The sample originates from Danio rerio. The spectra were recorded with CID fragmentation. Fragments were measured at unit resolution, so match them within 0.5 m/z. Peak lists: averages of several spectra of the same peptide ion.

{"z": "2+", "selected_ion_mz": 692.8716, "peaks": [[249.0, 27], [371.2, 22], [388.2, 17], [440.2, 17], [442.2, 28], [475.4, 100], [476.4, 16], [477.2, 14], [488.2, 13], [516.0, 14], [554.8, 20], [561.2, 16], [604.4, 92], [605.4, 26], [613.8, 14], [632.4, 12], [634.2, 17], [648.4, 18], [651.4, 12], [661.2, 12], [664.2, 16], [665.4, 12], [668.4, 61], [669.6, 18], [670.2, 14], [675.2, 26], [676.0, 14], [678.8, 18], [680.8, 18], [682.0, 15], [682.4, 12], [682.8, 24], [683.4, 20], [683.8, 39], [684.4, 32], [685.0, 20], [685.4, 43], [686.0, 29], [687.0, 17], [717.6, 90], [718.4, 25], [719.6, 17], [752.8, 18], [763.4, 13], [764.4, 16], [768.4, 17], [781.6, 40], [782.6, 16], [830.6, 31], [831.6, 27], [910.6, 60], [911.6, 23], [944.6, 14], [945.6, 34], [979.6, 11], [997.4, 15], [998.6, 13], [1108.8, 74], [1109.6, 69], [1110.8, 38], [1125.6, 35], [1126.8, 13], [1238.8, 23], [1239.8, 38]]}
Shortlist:
#1 IYYDLLESQIK | confident, 99%
Modified residues: none
Formula: C65H101N13O20
Theoretical neutral mass: 1383.7286 Da
Share of listed intensity explained: 48%
Bond coverage: 8 of 10
Order not fixed by the main ion series: I1-Y2, S8-Q9
Identified fragments: b3 at 440.2; y4 at 475.4; y4 M+1 at 476.4; y5 at 604.4; y5 M+1 at 605.4; b5 at 668.4; b5 M+1 at 669.6; prec-H2O^2 at 683.8; y6 at 717.6; y6 M+1 at 718.4; b6 at 781.6; b6 M+1 at 782.6; y7 at 830.6; b7 at 910.6; b7 M+1 at 911.6; y8 at 945.6; b8-H2O at 979.6; y9 at 1108.8; b9 at 1125.6; b10 at 1238.8